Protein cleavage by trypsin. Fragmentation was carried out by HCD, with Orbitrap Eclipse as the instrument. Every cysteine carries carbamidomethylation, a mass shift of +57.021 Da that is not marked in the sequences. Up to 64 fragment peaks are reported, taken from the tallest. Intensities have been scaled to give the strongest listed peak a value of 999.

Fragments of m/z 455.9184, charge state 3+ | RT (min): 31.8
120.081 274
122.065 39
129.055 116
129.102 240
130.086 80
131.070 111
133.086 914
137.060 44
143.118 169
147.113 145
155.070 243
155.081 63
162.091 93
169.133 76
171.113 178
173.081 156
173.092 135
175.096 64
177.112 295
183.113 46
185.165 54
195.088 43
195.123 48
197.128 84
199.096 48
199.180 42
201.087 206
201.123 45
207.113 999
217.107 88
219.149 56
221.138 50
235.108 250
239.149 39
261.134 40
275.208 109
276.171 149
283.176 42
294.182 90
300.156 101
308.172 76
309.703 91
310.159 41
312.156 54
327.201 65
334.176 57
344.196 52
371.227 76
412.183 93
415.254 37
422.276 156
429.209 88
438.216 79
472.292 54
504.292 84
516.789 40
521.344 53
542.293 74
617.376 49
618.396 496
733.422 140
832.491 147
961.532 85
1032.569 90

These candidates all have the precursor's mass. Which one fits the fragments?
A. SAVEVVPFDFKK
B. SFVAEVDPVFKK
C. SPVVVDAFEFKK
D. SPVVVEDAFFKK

Option: B; peptide: SFVAEVDPVFKK. b and y ion matches: 3 for A, 13 for B, 3 for C and 3 for D.

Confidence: 99%
Explained peaks: 147.11 y1 +K | 275.21 y2 +K | 422.28 y3 +F | 521.34 y4 +V | 618.40 y5 +P | 309.70 y5^2+ | 733.42 y6 +D | 832.49 y7 +V | 961.53 y8 +E | 1032.57 y9 +A | 516.79 y9^2+ | 235.11 b2 +SF | 334.18 b3 +V | 129.10 y1-H2O | 130.09 y1-NH3 | 207.11 a2 | 300.16 int VAE | 312.16 int VDP | 344.20 int PVF | 472.29 int PVFK | 120.08 imm. F